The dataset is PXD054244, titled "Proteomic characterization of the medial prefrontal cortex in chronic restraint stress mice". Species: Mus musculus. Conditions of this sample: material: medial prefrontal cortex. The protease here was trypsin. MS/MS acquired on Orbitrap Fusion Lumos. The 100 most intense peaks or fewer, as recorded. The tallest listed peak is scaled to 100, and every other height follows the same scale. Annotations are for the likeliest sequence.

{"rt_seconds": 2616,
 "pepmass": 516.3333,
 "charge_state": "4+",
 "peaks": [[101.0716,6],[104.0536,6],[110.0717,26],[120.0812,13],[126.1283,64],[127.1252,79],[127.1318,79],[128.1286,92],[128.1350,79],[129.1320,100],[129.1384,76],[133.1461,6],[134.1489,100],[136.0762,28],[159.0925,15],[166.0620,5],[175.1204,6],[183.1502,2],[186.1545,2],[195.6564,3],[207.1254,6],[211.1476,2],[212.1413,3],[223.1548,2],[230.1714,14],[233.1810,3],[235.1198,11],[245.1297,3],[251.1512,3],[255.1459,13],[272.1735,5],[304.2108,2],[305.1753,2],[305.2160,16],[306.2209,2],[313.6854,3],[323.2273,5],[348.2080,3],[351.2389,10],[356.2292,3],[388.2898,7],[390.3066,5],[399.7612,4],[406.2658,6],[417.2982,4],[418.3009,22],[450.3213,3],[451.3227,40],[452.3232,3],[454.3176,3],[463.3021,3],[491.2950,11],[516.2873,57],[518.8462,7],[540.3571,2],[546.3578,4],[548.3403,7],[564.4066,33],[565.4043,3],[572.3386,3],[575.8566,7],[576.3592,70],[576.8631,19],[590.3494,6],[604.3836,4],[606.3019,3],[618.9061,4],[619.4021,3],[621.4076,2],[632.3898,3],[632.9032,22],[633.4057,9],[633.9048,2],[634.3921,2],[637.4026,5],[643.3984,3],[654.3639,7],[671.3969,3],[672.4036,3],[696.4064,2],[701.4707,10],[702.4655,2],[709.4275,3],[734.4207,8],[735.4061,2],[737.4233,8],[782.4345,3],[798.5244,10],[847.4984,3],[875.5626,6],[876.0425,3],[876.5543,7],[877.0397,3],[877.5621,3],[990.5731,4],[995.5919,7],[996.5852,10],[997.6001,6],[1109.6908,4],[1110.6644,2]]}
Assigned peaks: y1 (451.3227), y2 (564.4066), y3 (701.4707), y3++ (351.2389), y4 (798.5244), y4++ (399.7612), b1 (418.3009), b2 (604.3836), b3++ (518.8462), b4++ (576.3592), b5++ (632.9032), a1 (390.3066), LP-CO internal (183.1502), PH-CO internal (207.1254), LP internal (211.1476), HL-CO internal (223.1548), PH internal (235.1198), HL internal (251.1512), LPH internal (348.2080), K[+304.2071]D internal (548.3403), WK[+304.2071]D internal (734.4207), immonium H (110.0717), immonium W (159.0925), whole tag (305.2160), reporter (126.1283), reporter (127.1252), reporter (127.1318), reporter (128.1286), reporter (128.1350), reporter (129.1320), reporter (129.1384), reporter (133.1461), reporter (134.1489), whole tag iso1 (306.2209), y1 iso1 (452.3232), b4++ iso1 (576.8631), b5++ iso1 (633.4057), b5++ iso2 (633.9048)
Putative IDs:
- [+304.2071]-IWK[+304.2071]DLPHLK[+304.2071] [confident]
Chemical formula: C80[13C]21H163N17[15N]6O21
Mass error: +5.8 ppm
Share of listed intensity explained: 74%
Bonds covered: 8 of 8
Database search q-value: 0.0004